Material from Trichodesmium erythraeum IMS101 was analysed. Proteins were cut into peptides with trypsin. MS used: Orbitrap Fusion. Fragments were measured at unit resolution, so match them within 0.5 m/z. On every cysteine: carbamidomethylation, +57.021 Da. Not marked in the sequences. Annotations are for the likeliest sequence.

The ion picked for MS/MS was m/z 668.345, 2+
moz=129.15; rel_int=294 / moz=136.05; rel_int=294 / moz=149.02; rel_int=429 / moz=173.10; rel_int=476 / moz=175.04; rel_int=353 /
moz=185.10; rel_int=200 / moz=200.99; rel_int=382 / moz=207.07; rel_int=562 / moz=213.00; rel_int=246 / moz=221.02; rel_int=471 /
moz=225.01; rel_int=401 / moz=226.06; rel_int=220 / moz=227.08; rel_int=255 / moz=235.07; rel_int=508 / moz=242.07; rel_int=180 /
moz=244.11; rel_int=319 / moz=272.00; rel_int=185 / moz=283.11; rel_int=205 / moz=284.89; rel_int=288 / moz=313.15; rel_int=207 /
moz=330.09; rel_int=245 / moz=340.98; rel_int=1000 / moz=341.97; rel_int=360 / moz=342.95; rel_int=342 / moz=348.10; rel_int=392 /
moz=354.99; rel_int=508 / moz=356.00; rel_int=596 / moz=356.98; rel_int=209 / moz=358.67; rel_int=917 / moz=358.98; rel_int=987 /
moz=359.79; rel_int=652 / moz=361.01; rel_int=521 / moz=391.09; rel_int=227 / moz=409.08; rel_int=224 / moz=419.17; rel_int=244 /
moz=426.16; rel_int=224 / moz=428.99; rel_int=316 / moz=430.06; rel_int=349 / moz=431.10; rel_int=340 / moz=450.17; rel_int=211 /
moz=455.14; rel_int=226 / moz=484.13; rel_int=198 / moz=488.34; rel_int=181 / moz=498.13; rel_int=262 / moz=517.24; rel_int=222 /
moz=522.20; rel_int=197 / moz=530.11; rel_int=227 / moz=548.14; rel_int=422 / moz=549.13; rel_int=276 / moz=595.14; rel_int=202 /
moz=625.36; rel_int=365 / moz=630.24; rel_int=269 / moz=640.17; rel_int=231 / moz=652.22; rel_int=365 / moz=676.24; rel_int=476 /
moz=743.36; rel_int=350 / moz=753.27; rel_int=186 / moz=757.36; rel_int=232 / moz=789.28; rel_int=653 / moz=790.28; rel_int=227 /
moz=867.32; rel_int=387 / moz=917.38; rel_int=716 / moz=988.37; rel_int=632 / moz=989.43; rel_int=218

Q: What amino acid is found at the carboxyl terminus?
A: It is arginine (R).

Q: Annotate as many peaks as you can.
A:
917.38	y7
789.28	y6
988.37	y8
207.07	a2
235.07	b2
676.24	y5
548.14	y4
348.10	b3
175.04	y1
330.09	b3-H2O
419.17	b4
391.09	a4
790.28	y6 M+1
530.11	y4-H2O or b5-NH3
989.43	y8 M+1

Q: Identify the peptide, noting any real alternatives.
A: SFLAQLQNQMR, probability 99%

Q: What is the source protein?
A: L-glutamate gamma-semialdehyde dehydrogenase (Tery_3446, Q10YY5), residues 31 to 41.

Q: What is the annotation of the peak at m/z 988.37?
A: m/z 988.37 is identified as y8, representing the last 8 residues (AQLQNQMR), charge 1+.

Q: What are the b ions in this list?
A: b2, b3 and b4.